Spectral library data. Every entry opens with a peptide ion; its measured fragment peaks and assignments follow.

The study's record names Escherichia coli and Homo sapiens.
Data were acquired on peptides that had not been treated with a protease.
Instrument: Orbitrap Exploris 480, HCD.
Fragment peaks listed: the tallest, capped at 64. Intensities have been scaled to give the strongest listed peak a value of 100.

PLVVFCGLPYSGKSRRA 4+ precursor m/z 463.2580
<pre>
110.072 [1%]
120.081 [8%] "F immonium"
129.102 [6%]
136.076 [3%] "Y immonium"
143.118 [2%]
169.097 [1%]
183.149 [4%] "a2"
201.124 [3%]
211.144 [6%] "b2"
233.042 [1%]
233.128 [7%] "PY-28 internal"
261.124 [2%] "PY internal"
308.107 [1%] "FCG internal"
310.212 [9%] "b3"
313.188 [3%]
325.210 [2%]
332.111 [2%]
341.189 [25%] "y9(3+)"
341.700 [1%]
371.174 [1%] "CGLP internal"
372.710 [2%] "y7-17(2+)"
376.063 [6%]
381.224 [10%] "y7(2+)"
381.287 [2%] "a4"
399.736 [6%]
409.281 [7%] "b4"
427.234 [3%]
454.246 [2%] "y8-17(2+)"
466.753 [2%]
470.241 [3%]
475.763 [12%]
490.264 [2%]
502.274 [4%] "y9-18(2+)"
502.769 [8%] "y9-17(2+)"
511.281 [100%] "y9(2+)"
528.352 [1%] "a5"
556.348 [3%] "b5"
567.822 [1%] "y10(2+)"
569.311 [4%]
572.285 [2%]
589.315 [3%]
596.333 [6%] "y11(2+)"
609.344 [2%]
617.312 [7%]
643.803 [1%]
644.314 [1%]
644.843 [1%]
645.353 [1%]
647.836 [6%] "y12(2+)"
649.418 [3%]
650.413 [1%]
657.380 [2%] "y6-17"
671.359 [1%]
688.385 [4%] "a7"
698.370 [1%] "b7-18"
701.417 [2%]
716.380 [10%] "b7"
721.373 [2%] "y13(2+)"
744.413 [4%] "y7-17"
756.428 [2%]
761.441 [1%] "y7"
798.466 [10%]
827.443 [2%]
907.472 [2%] "y8-17"
</pre>
Est. probability: 0.99

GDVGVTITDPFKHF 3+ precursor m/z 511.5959
<pre>
110.071 [30%] "H immonium"
120.065 [9%]
120.081 [100%] "F immonium"
127.050 [16%]
129.102 [88%]
132.102 [35%]
134.993 [31%]
136.076 [22%]
150.058 [14%]
156.077 [10%]
157.097 [12%]
157.134 [12%]
169.133 [16%]
173.056 [12%] "b2"
173.128 [13%]
187.144 [39%]
194.527 [19%]
197.128 [11%]
201.124 [13%]
209.017 [9%]
213.086 [12%]
215.139 [39%]
217.529 [79%]
240.134 [11%] "GVT-18 internal"
243.134 [16%]
258.145 [15%] "GVT internal"
268.166 [11%]
293.527 [22%]
303.144 [18%] "y2"
345.003 [16%]
358.161 [11%]
373.034 [14%]
373.225 [10%] "PFK internal"
388.044 [11%]
434.052 [11%]
436.064 [12%]
452.783 [16%]
477.277 [10%]
482.270 [14%]
483.342 [11%]
488.054 [12%]
491.286 [15%]
509.330 [12%]
549.813 [49%]
553.287 [16%] "y9(2+)"
570.056 [15%]
619.388 [16%]
631.330 [16%] "y11(2+)"
675.362 [36%] "y5"
708.345 [10%]
724.397 [29%]
788.441 [19%]
788.932 [9%]
790.387 [11%] "y6"
844.979 [31%]
880.491 [14%]
891.435 [38%] "y7"
892.426 [12%]
901.525 [10%]
932.060 [9%]
937.046 [9%]
943.037 [16%]
1000.550 [19%]
1105.568 [10%] "y9"
</pre>
Est. probability: 0.99